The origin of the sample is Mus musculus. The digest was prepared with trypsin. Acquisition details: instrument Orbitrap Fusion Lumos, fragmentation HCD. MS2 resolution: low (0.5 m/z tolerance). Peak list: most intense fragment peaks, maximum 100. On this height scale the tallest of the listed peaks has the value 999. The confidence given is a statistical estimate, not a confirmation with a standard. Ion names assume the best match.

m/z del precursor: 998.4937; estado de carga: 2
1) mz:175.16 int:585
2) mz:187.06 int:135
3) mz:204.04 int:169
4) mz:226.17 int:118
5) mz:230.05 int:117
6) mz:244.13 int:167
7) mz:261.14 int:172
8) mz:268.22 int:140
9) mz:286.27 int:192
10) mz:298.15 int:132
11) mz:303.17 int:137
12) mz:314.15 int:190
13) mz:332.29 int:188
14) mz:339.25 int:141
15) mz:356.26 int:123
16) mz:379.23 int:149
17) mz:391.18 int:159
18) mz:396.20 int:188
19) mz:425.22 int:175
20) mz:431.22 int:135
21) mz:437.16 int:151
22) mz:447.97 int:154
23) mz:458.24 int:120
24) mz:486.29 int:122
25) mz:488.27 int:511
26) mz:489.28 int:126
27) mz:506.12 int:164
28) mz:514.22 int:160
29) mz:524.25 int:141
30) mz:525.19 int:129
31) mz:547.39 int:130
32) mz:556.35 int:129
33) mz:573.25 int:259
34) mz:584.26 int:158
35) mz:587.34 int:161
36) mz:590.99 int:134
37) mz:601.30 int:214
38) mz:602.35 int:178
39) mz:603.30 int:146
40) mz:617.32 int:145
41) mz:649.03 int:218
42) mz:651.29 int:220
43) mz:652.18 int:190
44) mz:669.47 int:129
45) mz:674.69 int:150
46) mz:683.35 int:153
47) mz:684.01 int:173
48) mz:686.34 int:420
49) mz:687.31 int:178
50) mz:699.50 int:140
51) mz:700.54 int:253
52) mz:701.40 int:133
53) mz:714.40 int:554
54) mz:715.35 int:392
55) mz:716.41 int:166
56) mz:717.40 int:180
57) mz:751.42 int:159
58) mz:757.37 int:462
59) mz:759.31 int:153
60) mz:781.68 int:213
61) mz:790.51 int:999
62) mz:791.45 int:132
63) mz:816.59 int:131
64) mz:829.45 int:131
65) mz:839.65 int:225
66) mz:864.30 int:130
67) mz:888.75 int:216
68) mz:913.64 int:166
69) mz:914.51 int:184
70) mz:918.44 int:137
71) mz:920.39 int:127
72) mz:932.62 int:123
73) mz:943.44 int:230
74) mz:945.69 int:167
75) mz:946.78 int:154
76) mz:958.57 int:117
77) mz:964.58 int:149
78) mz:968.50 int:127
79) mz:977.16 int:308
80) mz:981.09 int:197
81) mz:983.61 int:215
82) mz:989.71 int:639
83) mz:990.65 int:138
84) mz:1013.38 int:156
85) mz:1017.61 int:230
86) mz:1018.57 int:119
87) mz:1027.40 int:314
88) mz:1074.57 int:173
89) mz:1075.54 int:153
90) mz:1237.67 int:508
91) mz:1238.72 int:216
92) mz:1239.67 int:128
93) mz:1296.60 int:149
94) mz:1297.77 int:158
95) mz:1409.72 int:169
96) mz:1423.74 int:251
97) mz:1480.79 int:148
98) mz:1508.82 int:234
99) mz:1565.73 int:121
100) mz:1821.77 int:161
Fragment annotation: y13 2+ 790.51; p-H2O 2+ 989.71; y1 175.16; y4 488.27; y10 1237.67; b5 573.25; y6 700.54; y12 1423.74; b13 1508.82; y8 943.44; y10 M+1 1238.72; y11 2+ 684.01; b12 1409.72; y5 587.34; b16 1821.77; b7 759.31; b11 1296.60; a13 1480.79; y2 303.17; y3 431.22; y6 M+1 701.40; y7 829.45; b5-NH3 556.35; y4 M+1 489.28; b14 1565.73
Rank 1: SLTDRGEFFNELVGQQR - 0.99
Error: -4.1 ppm; Explained intensity: 33%; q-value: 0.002; Cleavage: one end was not made by the enzyme; Residues the ladder does not order: S1-D4